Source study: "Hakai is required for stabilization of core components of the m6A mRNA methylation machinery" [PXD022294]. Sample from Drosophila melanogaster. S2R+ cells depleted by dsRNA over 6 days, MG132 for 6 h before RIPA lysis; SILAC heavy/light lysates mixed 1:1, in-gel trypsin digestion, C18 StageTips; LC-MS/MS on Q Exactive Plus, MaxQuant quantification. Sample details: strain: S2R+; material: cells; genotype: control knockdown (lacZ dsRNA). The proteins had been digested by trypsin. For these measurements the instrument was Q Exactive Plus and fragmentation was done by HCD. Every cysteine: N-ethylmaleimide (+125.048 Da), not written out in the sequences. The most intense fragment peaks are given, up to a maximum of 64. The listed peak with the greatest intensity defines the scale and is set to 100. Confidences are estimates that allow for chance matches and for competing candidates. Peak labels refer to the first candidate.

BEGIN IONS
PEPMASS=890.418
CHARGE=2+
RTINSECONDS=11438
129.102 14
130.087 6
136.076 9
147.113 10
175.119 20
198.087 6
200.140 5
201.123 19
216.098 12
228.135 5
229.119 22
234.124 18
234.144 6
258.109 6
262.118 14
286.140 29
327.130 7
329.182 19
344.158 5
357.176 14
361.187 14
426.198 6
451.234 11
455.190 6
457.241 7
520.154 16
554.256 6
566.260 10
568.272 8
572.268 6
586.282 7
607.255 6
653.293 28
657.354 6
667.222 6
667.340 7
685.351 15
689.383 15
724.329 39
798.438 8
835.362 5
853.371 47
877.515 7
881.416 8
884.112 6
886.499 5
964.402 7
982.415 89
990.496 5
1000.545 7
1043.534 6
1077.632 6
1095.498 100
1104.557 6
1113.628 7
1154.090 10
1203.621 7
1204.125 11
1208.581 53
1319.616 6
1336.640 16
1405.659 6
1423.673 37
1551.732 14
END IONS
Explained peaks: y1 (147.11), y9 (886.50), y10 (1000.55), y11 (1113.63), b5 (520.15), b6 (667.22), y1-H2O (129.10), y1-NH3 (130.09), y8-NH3 (798.44), p-H2O^2 (881.42)
Rank 1: (pyro)-QM(ox)M(ox)GGFLNAAANGILEK 0.90
PTMs: cyclisation to pyroglutamate on the N-terminus, oxidation on M2 and oxidation on M3
Molecular formula: C76H122N20O25S2
Share of listed intensity explained: 9%
Backbone bonds with an ion: 5 of 16
Neutral mass: 1778.821 Da
Order not shown by the fragments: Q1-G5, A9-E16